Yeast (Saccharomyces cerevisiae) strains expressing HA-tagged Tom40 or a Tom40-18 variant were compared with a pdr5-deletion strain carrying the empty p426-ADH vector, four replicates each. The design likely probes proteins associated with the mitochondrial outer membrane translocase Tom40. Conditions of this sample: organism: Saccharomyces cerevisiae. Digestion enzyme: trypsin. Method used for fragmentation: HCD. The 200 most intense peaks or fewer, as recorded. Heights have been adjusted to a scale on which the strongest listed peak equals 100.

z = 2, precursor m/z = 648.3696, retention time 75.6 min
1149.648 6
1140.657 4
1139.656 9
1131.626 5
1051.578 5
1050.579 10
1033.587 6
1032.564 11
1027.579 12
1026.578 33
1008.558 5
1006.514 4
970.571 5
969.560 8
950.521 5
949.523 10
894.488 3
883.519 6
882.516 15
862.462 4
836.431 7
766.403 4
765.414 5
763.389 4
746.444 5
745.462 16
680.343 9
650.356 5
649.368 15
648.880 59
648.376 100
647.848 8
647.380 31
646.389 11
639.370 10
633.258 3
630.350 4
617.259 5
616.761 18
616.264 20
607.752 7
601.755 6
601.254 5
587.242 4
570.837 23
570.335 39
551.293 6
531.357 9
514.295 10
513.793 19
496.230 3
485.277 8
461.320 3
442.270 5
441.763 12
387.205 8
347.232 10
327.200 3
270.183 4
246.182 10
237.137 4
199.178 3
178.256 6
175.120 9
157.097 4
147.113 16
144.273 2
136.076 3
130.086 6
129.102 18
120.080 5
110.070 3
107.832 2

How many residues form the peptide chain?
13 residues.

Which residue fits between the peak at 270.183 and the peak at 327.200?
The gap equals 57.017 and corresponds to glycine (G), which has a residue mass of 57.021.

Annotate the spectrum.
110.07 = immonium H, 129.10 = a2, 130.09 = y1-NH3, 147.11 = y1, 157.10 = b2, 237.14 = internal-HV, 246.18 = y2, 270.18 = b3, 327.20 = b4, 347.23 = y3, 441.76 = y8++, 485.28 = y9++, 513.79 = y10++, 514.30 = y10++ iso1, 531.36 = y5, 551.29 = b6, 570.34 = y11++, 570.84 = y11++ iso1, 639.37 = precursor-H2O++, 646.39 = y6, 648.38 = precursor++, 648.88 = precursor++ iso1, 650.36 = b7, 745.46 = y7, 836.43 = b9, 882.52 = y8, 883.52 = y8 iso1, 949.52 = b10, 950.52 = b10 iso1, 969.56 = y9, 970.57 = y9 iso1, 1008.56 = y10-H2O, 1026.58 = y10, 1027.58 = y10 iso1, 1032.56 = b11-H2O, 1050.58 = b11, 1051.58 = b11 iso1, 1131.63 = b12-H2O, 1139.66 = y11, 1140.66 = y11 iso1, 1149.65 = b12

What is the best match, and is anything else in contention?
GVIGSHVDALTVK
How sure: 99%

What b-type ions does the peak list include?
b2, b3, b4, b6, b7, b9, b10, b11 and b12.

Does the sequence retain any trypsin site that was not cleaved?
No, none.

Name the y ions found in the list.
y1, y2, y3, y5, y6, y7, y8, y9, y10 and y11.